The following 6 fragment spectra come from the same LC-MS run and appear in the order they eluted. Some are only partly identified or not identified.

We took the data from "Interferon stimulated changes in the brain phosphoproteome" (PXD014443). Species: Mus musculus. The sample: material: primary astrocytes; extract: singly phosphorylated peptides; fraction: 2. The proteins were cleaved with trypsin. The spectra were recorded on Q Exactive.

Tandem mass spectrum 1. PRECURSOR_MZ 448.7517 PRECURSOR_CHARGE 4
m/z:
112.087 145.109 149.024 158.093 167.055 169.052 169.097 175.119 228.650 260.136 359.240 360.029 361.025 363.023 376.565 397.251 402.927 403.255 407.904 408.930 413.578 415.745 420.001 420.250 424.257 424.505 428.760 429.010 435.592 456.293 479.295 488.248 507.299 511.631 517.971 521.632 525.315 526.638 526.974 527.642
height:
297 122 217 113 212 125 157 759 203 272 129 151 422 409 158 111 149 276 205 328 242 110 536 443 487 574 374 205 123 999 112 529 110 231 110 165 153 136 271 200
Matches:
  [+144.1021]-DLDK[+144.1021]PRRS[+79.9663]PALR, 0.99
PTMs: an iTRAQ 4-plex tag on the N-terminus, an iTRAQ 4-plex tag on K4 and phosphorylation on S8; Chemical formula: C68[13C]6H131N24[15N]2O23P; Theoretical neutral mass: 1790.9760 Da; Explained intensity: 49%
Fragment annotation:
175.119: y1
359.240: y3
456.293: y4
228.650: y4(2+)
260.136: b1
488.248: b3
507.299: b6(2+)
158.093: y1-NH3
525.315: y5-H3PO4
420.250: b5-H2O(2+)
424.257: parent-H3PO4(4+)
169.097: int(PA)
112.087: immonium R-NH3
145.109: cleaved tag
424.505: parent-H3PO4(4+) 13C

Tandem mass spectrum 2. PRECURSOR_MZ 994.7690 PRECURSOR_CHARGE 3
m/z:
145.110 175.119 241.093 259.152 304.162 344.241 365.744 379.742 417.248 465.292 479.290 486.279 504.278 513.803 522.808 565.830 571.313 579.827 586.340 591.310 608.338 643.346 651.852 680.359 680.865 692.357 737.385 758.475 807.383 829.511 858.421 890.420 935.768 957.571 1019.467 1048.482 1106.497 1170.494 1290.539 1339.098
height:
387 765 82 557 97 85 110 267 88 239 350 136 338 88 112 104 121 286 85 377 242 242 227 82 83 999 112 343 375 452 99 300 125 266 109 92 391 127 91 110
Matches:
  [+144.1021]-NINK[+144.1021]AQSNGSGNGS[+79.9663]DSEM[+15.9949]DTSSLER, 0.95
PTMs: an iTRAQ 4-plex tag on the N-terminus, an iTRAQ 4-plex tag on K4, phosphorylation on S14 and oxidation on M18; Chemical formula: C107[13C]6H189N36[15N]2O52PS; Theoretical neutral mass: 2981.2913 Da; Explained intensity: 89%
Fragment annotation:
175.119: y1
304.162: y2
417.248: y3
504.278: y4
591.310: y5
692.357: y6
807.383: y7
1170.494: y10
259.152: b1
486.279: b3
758.475: b4
379.742: b4(2+)
829.511: b5
957.571: b6
479.290: b6(2+)
522.808: b7(2+)
579.827: b8(2+)
608.338: b9(2+)
651.852: b10(2+)
680.359: b11(2+)
737.385: b12(2+)
890.420: y8-CH4SO
1019.467: y9-CH4SO
1106.497: y10-CH4SO
513.803: b7-H2O(2+)
571.313: b8-NH3(2+)
643.346: b10-NH3(2+)
344.241: a2
586.340: int(NK[+144.1021]AQ)
145.110: cleaved tag
680.865: b11(2+) 13C

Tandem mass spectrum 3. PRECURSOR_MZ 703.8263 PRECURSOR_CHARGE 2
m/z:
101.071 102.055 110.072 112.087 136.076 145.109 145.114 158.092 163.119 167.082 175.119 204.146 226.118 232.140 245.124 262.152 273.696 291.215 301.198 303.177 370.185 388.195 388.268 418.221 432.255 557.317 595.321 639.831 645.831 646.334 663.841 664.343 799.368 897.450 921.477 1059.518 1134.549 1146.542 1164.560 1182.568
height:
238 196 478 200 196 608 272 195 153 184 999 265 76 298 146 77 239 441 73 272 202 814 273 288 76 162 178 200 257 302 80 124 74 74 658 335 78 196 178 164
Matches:
  [+144.1021]-SSS[+79.9663]PTQYGLSR, 0.90
  [+144.1021]-SS[+79.9663]SPTQYGLSR, 0.10
The fragments leave the site open.
PTMs: an iTRAQ 4-plex tag on the N-terminus and phosphorylation on S3; Chemical formula: C53[13C]3H92N16[15N]O23P; Theoretical neutral mass: 1405.6361 Da; Explained intensity: 49%
Fragment annotation (first sequence):
175.119: y1
262.152: y2
432.255: y4
595.321: y5
921.477: y8
232.140: b1
158.092: y1-NH3
245.124: y2-NH3
388.195: b3-H3PO4
1134.549: b10-H3PO4
204.146: a1
101.071: immonium Q
112.087: immonium R-NH3
136.076: immonium Y
145.109: cleaved tag

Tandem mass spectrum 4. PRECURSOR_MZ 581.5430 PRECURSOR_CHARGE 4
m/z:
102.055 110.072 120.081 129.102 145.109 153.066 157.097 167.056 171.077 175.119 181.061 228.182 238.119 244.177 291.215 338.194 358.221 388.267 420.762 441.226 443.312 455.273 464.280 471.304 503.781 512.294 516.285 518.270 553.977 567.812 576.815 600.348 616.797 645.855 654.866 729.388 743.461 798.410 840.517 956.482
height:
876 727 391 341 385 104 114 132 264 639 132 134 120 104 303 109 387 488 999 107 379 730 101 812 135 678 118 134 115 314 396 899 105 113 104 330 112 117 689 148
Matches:
  [+144.1021]-VNLEESTGVENS[+79.9663]PAGARPK[+144.1021], 0.99
PTMs: an iTRAQ 4-plex tag on the N-terminus, phosphorylation on S12 and an iTRAQ 4-plex tag on K19; Chemical formula: C89[13C]6H160N27[15N]2O36P; Theoretical neutral mass: 2322.1460 Da; Explained intensity: 71%
Fragment annotation:
291.215: y1
388.267: y2
743.461: y6
840.517: y7
420.762: y7(2+)
244.177: b1
358.221: b2
471.304: b3
600.348: b4
729.388: b5
455.273: y8-H3PO4(2+)
512.294: y9-H3PO4(2+)
576.815: y10-H3PO4(2+)
616.797: y10-H2O(2+)
654.866: y12-H3PO4(2+)
798.410: b6-H2O
956.482: b8-H2O
443.312: a3
129.102: int(GV-CO)
157.097: int(GV)
102.055: immonium E
145.109: cleaved tag

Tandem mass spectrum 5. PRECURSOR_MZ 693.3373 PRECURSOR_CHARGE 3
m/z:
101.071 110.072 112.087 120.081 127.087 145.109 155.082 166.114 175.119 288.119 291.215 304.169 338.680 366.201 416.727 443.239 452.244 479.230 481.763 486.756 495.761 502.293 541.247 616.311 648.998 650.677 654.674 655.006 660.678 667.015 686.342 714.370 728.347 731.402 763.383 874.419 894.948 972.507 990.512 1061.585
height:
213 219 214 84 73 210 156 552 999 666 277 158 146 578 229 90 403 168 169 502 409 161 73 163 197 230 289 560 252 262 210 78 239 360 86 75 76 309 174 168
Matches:
  [+144.1021]-ARFPDTASVQSS[+79.9663]FERR, 0.70
  [+144.1021]-ARFPDTASVQS[+79.9663]SFERR, 0.30
The fragments leave the site open.
Fragment annotation (first sequence):
175.119: y1
166.114: y2(2+)
304.169: y4(2+)
731.402: b5
366.201: b5(2+)
416.727: b6(2+)
452.244: b7(2+)
990.512: b8
495.761: b8(2+)
443.239: y3-NH3
338.680: y5-H3PO4(2+)
763.383: y6-H3PO4
502.293: b3-NH3
714.370: b5-NH3
972.507: b8-H2O
486.756: b8-H2O(2+)
660.678: parent-H3PO4(3+)
288.119: int(DTA)
101.071: immonium Q
112.087: immonium R-NH3
120.081: immonium F
145.109: cleaved tag

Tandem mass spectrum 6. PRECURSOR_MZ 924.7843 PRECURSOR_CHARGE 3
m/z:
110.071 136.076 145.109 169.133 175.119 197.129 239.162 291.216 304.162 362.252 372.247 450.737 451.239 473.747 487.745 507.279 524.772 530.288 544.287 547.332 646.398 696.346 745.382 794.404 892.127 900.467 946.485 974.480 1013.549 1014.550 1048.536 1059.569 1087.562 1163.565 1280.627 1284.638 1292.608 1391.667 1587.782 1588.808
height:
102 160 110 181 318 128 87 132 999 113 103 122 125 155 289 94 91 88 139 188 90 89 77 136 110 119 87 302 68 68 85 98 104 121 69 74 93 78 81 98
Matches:
  [+144.1021]-ARYPSGS[+79.9663]EIPVVEDEEK[+144.1021]VDER, 0.45
  [+144.1021]-ARYPS[+79.9663]GSEIPVVEDEEK[+144.1021]VDER, 0.45
The fragments leave the site open.
Fragment annotation (first sequence):
175.119: y1
304.162: y2
1048.536: y7
524.772: y7(2+)
1163.565: y8
1292.608: y9
1391.667: y10
696.346: y10(2+)
1587.782: y12
794.404: y12(2+)
372.247: b2
974.480: b8-H3PO4
487.745: b8-H3PO4(2+)
1087.562: b9-H3PO4
544.287: b9-H3PO4(2+)
892.127: parent-H3PO4(3+)
169.133: int(PV-CO)
197.129: int(PV)
136.076: immonium Y
145.109: cleaved tag
Another precursor seems to contribute: [+144.1021]-TSRPENAIIYSNNEDFQVGQAK[+144.1021]/3 at m/z 923.81, with y1 291.216, y2 362.252, y4 547.332, y5 646.398, b7 900.467, b8 1013.549